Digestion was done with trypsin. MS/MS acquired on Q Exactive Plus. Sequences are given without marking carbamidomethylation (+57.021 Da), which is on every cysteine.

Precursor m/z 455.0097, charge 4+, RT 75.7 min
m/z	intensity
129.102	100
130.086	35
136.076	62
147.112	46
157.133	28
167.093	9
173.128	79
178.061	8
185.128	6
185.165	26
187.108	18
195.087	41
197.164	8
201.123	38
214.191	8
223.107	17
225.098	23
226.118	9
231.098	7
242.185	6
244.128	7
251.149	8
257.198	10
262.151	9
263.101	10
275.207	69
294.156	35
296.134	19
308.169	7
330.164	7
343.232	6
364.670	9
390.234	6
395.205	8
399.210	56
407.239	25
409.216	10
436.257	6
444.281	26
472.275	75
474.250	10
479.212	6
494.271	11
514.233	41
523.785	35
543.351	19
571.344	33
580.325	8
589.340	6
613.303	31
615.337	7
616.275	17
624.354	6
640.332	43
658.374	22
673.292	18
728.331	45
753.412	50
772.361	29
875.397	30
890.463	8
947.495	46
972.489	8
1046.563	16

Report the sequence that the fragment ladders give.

The 4+ precursor ion, m/z 455.0097, has neutral mass 1816.010 Da.

y series, C-terminal residue first, counted from water plus a proton (19.018):
y1 147.112: +128.094 = K
y2 275.207: +128.095 = K
y3 390.234: +115.027 = D
y5 640.332: +250.098 = a gap that may be S + Y (this step gives no order)
y6 753.412: +113.080 = L/I
y7 890.463: +137.051 = H
y8 947.495: +57.032 = G
y9 1046.563: +99.068 = V
Difference between MH+ and the last y ion: 770.45 = residues left unassigned

From a start of one proton (1.007), the b ions read from the N-terminal end:
b2 242.185: +241.178 = a gap that may be K + L/I (this step gives no order)
b3 343.232: +101.047 = T
b4 472.275: +129.043 = E
b5 571.344: +99.069 = V
b6 658.374: +87.030 = S

Across the two ladders, b 658.374 to the complement of y 1046.563: 113.09 = L/I

Combined: (241.178 Da)TEVSLVGHL(250.098 Da)DKK. These steps give only the mass of each gap. L stands for leucine or isoleucine, which have the same mass.

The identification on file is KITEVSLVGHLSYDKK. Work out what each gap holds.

The gap of 241.178 is KI, calculated 241.179.
The gap of 250.098 is SY, calculated 250.095.
Peptide mass: 1816.009 Da (calculated).

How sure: 99%
Fragment assignments:
y(1)+: 147.112
y(2)+: 275.207
y(3)+: 390.234
y(5)+: 640.332
y(6)+: 753.412
y(7)+: 890.463
y(8)+: 947.495
y(8)++: 474.250
y(9)+: 1046.563
y(9)++: 523.785
y(10)++: 580.325
b(2)+: 242.185
b(3)+: 343.232
b(4)+: 472.275
b(5)+: 571.344
b(6)+: 658.374
y(1)-H2O+: 129.102
y(1)-NH3+: 130.086
y(2)-H2O+: 257.198
y(3)-NH3++: 187.108
b(12)-NH3++: 624.354
a(2)+: 214.191
a(4)+: 444.281
a(5)+: 543.351
internal-GH-CO: 167.093
internal-SL-CO: 173.128
internal-GH: 195.087
internal-SL: 201.123
internal-TE: 231.098
internal-DK: 244.128
internal-HL: 251.149
internal-VGH: 294.156
internal-GHL: 308.169
internal-TEV: 330.164
internal-GHLS: 395.205
internal-LVGH: 407.239
internal-LSYD: 479.212
immonium Y: 136.076